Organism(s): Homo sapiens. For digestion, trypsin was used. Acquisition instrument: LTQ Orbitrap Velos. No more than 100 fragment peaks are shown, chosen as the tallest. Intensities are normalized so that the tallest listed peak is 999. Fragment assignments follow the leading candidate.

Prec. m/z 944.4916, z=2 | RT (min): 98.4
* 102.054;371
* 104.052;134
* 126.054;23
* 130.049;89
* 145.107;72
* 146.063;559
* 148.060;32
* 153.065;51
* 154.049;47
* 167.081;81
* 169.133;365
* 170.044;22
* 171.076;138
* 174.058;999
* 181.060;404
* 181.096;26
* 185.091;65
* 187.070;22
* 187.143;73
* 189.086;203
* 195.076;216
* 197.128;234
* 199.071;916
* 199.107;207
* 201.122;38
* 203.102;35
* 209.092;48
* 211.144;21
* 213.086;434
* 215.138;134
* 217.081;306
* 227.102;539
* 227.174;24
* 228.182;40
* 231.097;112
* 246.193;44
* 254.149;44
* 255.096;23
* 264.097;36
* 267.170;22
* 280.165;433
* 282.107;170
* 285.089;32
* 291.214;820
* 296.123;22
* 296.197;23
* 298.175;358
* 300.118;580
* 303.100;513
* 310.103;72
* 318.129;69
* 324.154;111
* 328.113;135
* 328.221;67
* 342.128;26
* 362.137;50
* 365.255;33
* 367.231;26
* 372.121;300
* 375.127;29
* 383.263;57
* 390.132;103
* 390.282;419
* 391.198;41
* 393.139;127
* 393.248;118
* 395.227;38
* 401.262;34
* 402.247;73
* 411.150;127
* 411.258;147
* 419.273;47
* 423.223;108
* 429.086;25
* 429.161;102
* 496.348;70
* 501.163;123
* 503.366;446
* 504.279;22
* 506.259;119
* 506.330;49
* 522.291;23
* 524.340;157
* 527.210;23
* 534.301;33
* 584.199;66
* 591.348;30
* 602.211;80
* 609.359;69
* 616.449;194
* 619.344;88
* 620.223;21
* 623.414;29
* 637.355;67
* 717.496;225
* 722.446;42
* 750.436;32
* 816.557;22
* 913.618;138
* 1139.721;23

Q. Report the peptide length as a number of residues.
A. 15 amino acid residues.

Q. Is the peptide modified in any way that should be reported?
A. Yes, record acetylation on the N-terminus and an iTRAQ 4-plex tag on K15.

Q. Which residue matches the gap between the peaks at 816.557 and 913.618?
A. Measured gap 97.061 versus residue mass 97.053: a match to proline (P).

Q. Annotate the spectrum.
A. 291.21 is y1, 390.28 is y2, 503.37 is y3, 616.45 is y4, 717.50 is y5, 816.56 is y6, 913.62 is y7, 1139.72 is y9, 174.06 is b1, 303.10 is b2, 390.13 is b3, 620.22 is b5, 285.09 is b2-H2O, 372.12 is b3-H2O, 501.16 is b4-H2O, 602.21 is b5-H2O, 146.06 is a1, 362.14 is a3, 280.17 is PVT-H2O internal, 298.18 is PVT internal, 300.12 is SET-H2O internal, 318.13 is SET internal, 324.15 is PEP internal, 328.22 is TLL internal, 411.26 is PVTL internal, 423.22 is PEPV internal, 524.34 is PVTLL internal, 623.41 is PVTLLV internal, 637.36 is PEPVTL internal, 102.05 is Imm-E, 104.05 is Imm-M, 145.11 is intact tag

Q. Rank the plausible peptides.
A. (ac)-MESETEPEPVTLLVK(itraq4)
Posterior probability: 99%

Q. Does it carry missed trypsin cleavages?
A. Zero missed sites.